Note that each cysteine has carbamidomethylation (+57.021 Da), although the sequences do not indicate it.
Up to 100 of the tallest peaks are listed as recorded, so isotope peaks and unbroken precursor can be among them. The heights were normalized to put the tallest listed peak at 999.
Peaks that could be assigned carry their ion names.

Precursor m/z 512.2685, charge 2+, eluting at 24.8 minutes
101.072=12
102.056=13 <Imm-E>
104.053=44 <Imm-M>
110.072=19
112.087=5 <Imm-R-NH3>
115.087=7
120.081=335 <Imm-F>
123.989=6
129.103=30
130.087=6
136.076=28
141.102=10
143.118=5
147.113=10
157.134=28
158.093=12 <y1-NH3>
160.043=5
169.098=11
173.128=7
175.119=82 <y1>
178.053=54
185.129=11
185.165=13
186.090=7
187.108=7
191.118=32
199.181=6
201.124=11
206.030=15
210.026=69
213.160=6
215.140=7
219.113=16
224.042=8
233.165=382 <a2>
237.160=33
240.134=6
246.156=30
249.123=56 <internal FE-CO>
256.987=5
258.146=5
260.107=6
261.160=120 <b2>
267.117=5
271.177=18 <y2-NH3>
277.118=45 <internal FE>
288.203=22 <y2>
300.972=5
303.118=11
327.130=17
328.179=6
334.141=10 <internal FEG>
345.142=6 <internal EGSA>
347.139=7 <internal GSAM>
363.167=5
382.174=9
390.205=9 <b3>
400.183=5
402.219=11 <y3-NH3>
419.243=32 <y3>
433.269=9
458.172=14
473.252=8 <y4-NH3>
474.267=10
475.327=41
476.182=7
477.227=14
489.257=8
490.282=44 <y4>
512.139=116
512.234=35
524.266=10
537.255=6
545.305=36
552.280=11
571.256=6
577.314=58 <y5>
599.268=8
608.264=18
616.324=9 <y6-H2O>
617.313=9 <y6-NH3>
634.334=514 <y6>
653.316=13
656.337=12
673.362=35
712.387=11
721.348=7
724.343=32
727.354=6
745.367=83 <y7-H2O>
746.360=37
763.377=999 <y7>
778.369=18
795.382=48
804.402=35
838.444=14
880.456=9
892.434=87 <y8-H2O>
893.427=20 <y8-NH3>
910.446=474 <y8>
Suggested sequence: IFEGSAMLR
Confidence: firm, 99%
Other contenders: none close
Mass error: +0.5 ppm | Bond coverage: 8 of 8 | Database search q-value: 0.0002 | Measured neutral mass: 1022.522 Da | Residues the ladder does not order: none

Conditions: This sample is of Acanthamoeba castellanii str. Neff origin. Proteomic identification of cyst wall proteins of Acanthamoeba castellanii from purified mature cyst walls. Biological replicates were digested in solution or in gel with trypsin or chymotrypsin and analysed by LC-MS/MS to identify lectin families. Experimental condition: strain: Neff; material: purified mature cyst walls. Protease: trypsin.